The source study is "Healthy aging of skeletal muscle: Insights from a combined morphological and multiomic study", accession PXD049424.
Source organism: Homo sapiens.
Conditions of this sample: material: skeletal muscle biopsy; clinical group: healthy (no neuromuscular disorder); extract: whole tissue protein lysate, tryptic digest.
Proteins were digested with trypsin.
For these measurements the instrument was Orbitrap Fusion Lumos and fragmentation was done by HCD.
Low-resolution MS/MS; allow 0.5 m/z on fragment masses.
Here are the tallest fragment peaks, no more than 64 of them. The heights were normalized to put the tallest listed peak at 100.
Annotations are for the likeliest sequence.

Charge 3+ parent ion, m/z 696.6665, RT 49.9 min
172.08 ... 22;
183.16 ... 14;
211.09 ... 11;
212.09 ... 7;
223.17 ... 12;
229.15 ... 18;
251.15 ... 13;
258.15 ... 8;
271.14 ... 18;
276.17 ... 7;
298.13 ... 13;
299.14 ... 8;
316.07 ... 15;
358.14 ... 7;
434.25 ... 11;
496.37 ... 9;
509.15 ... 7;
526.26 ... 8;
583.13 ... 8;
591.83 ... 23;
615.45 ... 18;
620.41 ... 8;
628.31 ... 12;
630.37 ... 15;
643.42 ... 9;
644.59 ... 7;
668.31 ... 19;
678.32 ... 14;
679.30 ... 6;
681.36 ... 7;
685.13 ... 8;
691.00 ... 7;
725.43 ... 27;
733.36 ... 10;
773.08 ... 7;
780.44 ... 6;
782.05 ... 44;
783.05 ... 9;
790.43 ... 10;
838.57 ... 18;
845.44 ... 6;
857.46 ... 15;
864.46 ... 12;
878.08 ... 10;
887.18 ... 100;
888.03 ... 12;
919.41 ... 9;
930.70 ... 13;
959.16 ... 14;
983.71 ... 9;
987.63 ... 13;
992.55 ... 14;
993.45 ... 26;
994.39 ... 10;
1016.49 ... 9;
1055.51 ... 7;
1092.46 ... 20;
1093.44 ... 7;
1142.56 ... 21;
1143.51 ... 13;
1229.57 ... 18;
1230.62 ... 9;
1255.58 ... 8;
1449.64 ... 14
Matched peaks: b2 172.08, b3-18 211.09, b3 229.15, y2-18 258.15, y2 276.17, b4-18 298.13, b4 316.07, y4 434.25, b6-17 509.15, b6 526.26, y16^3+ 591.83, y11^2+ 615.45, y6 630.37, b13^2+ or b8-18 678.32, precursor-18^3+ 691.00, y13^2+ 725.43, y7 733.36, y14-18^2+ 773.08, y14^2+ 782.05, y15^2+ 838.57, y8 864.46, y16-18^2+ 878.08, y16^2+ 887.18, y17^2+ 930.70, y18^2+ 959.16, y19^2+ 987.63, y9 993.45, y9 isotope 994.39, y10 1092.46, y10 isotope 1093.44, y11 1229.57, y11 isotope 1230.62, y13 1449.64
Best hit: NGGSPIIGYHVEMCPVGTEK, probability 99%
Monoisotopic mass: 2086.9816 Da
Share of listed intensity explained: 64%
Bonds covered: 15 of 19
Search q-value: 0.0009
Source protein: Titin (TTN, Q8WZ42)
Residues: 15238-15257
Protein's organism: Homo sapiens
Order not shown by the fragments: G8-Y9, P15-V16, G17-T18, E19-K20